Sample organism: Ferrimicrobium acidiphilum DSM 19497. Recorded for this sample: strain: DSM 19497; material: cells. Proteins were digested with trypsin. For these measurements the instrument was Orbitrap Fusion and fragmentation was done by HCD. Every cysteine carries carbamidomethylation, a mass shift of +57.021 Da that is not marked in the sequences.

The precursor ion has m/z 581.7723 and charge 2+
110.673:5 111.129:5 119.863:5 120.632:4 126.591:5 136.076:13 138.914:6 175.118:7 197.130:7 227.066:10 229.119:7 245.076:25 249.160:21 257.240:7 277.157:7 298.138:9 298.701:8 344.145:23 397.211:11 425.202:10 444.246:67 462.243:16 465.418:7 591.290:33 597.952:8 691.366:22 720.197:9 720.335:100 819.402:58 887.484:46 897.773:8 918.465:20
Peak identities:
y1: 175.12
y3: 462.24
y4: 591.29
y5: 720.34
y6: 819.40
y7: 918.47
b2: 245.08
b3: 344.15
b2-18: 227.07
b4-18: 425.20
internal VE: 229.12
Peptide call: EDVVEETWR - 99%
Modified residues: none
Elemental formula: C50H75N13O19
Cleavages seen: 6 of 8
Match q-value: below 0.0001
Source protein: Glucose-6-phosphate 1-dehydrogenase (zwf2, A0A0D8FTF9)
Observed mass: 1161.530 Da